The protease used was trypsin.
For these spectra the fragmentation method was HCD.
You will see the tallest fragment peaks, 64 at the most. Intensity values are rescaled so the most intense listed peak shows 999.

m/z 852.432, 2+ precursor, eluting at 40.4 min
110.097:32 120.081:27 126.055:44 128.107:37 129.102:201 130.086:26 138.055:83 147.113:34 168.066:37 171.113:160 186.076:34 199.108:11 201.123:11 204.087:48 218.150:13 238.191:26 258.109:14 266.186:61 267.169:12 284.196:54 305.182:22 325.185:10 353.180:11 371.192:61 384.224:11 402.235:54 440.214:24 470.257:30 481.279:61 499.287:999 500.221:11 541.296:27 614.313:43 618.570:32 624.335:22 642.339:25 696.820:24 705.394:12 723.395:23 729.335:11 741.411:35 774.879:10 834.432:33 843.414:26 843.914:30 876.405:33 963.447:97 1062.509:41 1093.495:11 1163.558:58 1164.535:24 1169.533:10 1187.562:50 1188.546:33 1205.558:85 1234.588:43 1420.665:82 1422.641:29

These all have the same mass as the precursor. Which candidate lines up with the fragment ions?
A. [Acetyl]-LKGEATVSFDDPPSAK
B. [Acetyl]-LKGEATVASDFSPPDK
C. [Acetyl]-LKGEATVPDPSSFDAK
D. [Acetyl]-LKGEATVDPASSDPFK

Answer: A
The b and y ion matches total 20 for A, 12 for B, 13 for C and 12 for D.

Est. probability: 99%
Assignments:
m/z 120.081: imm F
m/z 128.107: a_1
m/z 129.102: y_1-H2O
m/z 130.086: y_1-NH3
m/z 147.113: y_1
m/z 201.123: y_2-NH3
m/z 218.150: y_2
m/z 258.109: internal-GEA
m/z 266.186: b_2-H2O
m/z 267.169: b_2-NH3
m/z 284.196: b_2
m/z 305.182: y_3
m/z 353.180: internal-PPSA
m/z 384.224: y_4-H2O
m/z 402.235: y_4
m/z 470.257: b_4
m/z 481.279: y_5-H2O
m/z 499.287: y_5
m/z 541.296: b_5
m/z 614.313: y_6
m/z 624.335: b_6-H2O
m/z 642.339: b_6
m/z 723.395: b_7-H2O
m/z 729.335: y_7
m/z 741.411: b_7
m/z 774.879: y_15++
m/z 843.414: p-H2O++
m/z 843.914: p-NH3++
m/z 876.405: y_8
m/z 963.447: y_9
m/z 1062.509: y_10
m/z 1163.558: y_11
m/z 1187.562: b_11-H2O
m/z 1188.546: b_11-NH3
m/z 1205.558: b_11
m/z 1234.588: y_12
m/z 1420.665: y_14